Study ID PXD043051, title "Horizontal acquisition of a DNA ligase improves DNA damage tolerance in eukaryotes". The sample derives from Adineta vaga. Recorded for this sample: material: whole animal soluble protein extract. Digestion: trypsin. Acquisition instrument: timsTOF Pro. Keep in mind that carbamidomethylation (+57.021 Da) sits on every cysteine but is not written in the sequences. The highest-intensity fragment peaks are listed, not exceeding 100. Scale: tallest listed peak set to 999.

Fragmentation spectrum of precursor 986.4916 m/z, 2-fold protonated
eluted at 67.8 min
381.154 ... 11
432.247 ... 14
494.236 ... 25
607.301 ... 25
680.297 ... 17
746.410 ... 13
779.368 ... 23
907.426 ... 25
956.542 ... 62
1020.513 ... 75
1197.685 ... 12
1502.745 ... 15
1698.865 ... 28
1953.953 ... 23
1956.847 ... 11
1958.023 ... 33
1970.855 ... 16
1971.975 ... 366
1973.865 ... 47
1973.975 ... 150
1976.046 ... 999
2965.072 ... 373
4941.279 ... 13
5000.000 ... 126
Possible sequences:
* WSPVHPSVFLTCDITGR - weak, 60%
Measured neutral mass: 1970.969 Da
Peaks accounted for:
1502.745,y13
1698.865,y15 +PV
607.301,b5
1971.975,prec